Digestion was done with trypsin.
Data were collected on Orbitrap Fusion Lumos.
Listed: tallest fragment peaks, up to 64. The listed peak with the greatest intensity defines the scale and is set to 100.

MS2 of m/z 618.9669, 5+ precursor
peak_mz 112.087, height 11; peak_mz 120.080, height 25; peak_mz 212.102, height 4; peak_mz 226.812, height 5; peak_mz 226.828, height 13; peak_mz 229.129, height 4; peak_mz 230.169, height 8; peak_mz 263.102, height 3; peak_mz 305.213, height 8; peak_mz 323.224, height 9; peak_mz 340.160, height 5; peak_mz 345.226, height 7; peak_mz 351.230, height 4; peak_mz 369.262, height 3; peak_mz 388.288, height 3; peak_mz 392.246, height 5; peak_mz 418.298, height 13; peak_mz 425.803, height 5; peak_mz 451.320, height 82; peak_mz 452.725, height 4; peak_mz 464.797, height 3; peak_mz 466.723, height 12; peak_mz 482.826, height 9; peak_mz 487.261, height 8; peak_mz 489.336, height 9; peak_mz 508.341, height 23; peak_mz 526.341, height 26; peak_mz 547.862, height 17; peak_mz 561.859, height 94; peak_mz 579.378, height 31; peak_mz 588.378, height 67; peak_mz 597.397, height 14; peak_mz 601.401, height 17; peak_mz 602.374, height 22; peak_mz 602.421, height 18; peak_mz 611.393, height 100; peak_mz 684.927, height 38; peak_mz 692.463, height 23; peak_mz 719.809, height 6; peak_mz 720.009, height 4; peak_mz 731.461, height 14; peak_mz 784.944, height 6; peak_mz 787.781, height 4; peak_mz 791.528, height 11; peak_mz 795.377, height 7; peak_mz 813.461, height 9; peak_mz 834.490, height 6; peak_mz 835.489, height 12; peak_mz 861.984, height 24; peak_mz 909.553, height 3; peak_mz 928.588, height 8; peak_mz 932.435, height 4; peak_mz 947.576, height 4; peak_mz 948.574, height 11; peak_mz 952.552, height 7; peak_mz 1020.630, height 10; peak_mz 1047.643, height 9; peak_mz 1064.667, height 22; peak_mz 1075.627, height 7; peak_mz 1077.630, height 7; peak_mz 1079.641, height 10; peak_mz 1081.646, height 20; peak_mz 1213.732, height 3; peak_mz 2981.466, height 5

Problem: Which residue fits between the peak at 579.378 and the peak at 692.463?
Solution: Measured gap 113.085 versus residue mass 113.084: a match to leucine or isoleucine (L/I).

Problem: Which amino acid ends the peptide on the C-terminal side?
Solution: It is lysine (K).

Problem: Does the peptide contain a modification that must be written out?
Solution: Yes, the peptide carries a TMTpro tag on the N-terminus, a TMTpro tag on K1 and a TMTpro tag on K22.

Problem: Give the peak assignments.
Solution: 120.080 [immonium F], 212.102 [internal PGG], 305.213 [intact tag], 340.160 [internal PGGQ], 369.262 [b1 2+], 425.803 [b2 2+], 451.320 [y1], 464.797 [y6 2+], 482.826 [b3 2+], 508.341 [y2], 526.341 [b4 2+], 561.859 [b5 2+], 579.378 [y3], 611.393 [b6 2+], 684.927 [b7 2+], 692.463 [y4], 784.944 [y13 2+], 791.528 [y5], 813.461 [y14 2+], 861.984 [y15 2+], 928.588 [y6]

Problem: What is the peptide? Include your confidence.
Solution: {"(tmtpro)-K(tmtpro)LNSAVFPGGQGGPLMHVIAGK(tmtpro)": 0.99}

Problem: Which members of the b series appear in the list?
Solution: b1, b2, b3, b4, b5, b6 and b7.

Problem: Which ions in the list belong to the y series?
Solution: y1, y2, y3, y4, y5, y6, y13, y14 and y15.